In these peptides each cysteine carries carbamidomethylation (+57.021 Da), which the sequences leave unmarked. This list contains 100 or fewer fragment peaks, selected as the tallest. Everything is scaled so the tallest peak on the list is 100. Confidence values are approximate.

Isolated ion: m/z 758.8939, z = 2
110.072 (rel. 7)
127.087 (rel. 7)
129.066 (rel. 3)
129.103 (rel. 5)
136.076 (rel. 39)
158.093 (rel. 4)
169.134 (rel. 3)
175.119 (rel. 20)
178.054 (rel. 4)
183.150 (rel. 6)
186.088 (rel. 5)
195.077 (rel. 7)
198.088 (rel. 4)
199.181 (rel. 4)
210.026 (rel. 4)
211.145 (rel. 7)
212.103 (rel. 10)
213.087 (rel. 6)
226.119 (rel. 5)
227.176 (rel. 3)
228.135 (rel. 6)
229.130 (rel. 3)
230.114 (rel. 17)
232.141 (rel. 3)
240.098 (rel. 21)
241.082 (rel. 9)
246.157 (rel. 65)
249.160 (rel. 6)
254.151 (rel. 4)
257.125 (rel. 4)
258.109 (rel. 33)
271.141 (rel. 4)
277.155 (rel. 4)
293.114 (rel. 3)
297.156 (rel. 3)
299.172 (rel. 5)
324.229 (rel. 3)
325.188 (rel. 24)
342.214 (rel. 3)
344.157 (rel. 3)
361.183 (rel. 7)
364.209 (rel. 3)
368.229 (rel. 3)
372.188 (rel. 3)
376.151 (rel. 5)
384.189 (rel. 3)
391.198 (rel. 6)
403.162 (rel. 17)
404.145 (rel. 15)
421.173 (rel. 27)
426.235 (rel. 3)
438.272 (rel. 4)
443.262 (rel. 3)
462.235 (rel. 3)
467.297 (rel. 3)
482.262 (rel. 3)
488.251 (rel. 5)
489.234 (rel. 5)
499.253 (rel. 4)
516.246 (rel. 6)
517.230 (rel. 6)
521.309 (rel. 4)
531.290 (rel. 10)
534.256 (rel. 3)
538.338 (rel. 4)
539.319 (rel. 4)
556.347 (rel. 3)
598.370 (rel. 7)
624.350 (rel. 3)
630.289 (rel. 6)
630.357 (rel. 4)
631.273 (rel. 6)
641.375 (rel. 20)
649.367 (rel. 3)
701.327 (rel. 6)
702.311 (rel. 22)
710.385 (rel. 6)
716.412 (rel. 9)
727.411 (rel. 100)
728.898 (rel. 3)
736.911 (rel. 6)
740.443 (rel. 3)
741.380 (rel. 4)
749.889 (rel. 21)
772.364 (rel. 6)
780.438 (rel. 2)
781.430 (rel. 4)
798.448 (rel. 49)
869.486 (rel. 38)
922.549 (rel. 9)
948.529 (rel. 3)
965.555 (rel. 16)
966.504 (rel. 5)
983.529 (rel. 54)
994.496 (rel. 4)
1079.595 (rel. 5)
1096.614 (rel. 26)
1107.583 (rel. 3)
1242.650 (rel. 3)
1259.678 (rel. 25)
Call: QEYLNAAPVGIDAR
Reliability: confident
Mods: none; Calculated mass: 1515.7682 Da; Bonds covered: 11 of 13; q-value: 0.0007; Species: Candidatus Nitrospira; Precursor neutral mass: 1515.773 Da; Stretches of unproven order: Q1-E2, G10-I11
Peak annotations: immonium Y (136.076); y1-NH3 (158.093); y1 (175.119); int. NA (186.088); int. LN (228.135); y2-NH3 (229.130); a2 (230.114); b2-H2O (240.098); b2-NH3 (241.082); y2 (246.157); int. YL-CO (249.160); int. PVG (254.151); int. NAA (257.125); b2 (258.109); int. YL (277.155); int. EY (293.114); int. LNA (299.172); int. APVG (325.188); y3-NH3 (344.157); y3 (361.183); y7 2+ (364.209); int. YLN (391.198); b3-H2O (403.162); b3-NH3 (404.145); b3 (421.173); int. YLNA (462.235); int. PVGID (482.262); b4-H2O (516.246); b4-NH3 (517.230); y5 (531.290); b4 (534.256); b5-H2O (630.289); y6 (630.357); b5-NH3 (631.273); b6-H2O (701.327); b6-NH3 (702.311); y7-NH3 (710.385); y7 (727.411); p-H2O 2+ (749.889); b7-H2O (772.364); y8-H2O (780.438); y8 (798.448); y9 (869.486); y10-NH3 (966.504); y10 (983.529); y11-NH3 (1079.595); y11 (1096.614); y12-NH3 (1242.650); y12 (1259.678)

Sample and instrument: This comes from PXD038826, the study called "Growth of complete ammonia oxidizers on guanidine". Sample organism: Candidatus Nitrospira inopinata. The enzyme used for digestion was trypsin. The instrument was Q Exactive HF, and the fragmentation method was HCD.